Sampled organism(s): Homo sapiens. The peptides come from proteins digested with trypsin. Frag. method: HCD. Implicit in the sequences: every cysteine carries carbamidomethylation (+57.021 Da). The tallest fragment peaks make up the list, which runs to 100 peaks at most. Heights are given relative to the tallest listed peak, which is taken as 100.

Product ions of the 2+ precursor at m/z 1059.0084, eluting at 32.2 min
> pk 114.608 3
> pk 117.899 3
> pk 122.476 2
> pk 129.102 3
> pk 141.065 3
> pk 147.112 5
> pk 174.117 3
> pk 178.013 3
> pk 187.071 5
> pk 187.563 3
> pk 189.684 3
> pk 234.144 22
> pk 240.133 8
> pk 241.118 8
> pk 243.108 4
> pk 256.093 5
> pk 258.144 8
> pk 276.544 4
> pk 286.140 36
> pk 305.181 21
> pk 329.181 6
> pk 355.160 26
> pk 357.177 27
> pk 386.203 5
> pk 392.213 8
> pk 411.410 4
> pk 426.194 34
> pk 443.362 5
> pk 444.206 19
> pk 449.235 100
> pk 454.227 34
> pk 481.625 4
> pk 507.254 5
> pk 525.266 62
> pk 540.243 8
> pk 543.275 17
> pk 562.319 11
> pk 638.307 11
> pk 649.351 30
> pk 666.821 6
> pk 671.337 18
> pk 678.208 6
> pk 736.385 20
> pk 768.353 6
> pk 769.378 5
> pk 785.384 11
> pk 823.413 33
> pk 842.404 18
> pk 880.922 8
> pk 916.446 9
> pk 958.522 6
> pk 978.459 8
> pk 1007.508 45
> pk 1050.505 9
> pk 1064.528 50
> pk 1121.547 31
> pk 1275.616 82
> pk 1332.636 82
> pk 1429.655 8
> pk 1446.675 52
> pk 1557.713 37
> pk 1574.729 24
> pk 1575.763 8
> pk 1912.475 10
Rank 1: N(deam)AVASVQNGPGGGPSSSSIGSASK
Chance of being right: 99%
Molecular formula: C85H141N27O36; Precursor mass error: -0.5 ppm; Intensity explained: 85%; Cleavages seen: 20 of 23; Protein match: THO complex subunit 2 (THOC2, Q8NI27); Protein's organism: Homo sapiens; Precursor neutral mass: 2116.002 Da; Residues whose order the peaks leave open: N1-A2, P10-G11, P14-S15
Fragment annotation:
y1+	147.112
y2+	234.144
y3+	305.181
y4+	392.213
y5+	449.235
y6+	562.319
y7+	649.351
y8+	736.385
y9+	823.413
y11+	1007.508
y12+	1064.528
y13+	1121.547
y15+	1275.616
y15++	638.307
y16+	1332.636
y16++	666.821
y17+	1446.675
y18+	1574.729
y20++	880.922
y21++	916.446
b2+	187.071
b3+	286.140
b4+	357.177
b5+	444.206
b6+	543.275
b7+	671.337
b8+	785.384
b9+	842.404
y1-H2O+	129.102
y17-NH3+	1429.655
y18-NH3+	1557.713
b5-H2O+	426.194
b6-H2O+	525.266
b8-NH3+	768.353
b11-H2O+	978.459
a3+	258.144
a4+	329.181
precursor-NH3++	1050.505
QN internal	243.108
ASVQ internal	386.203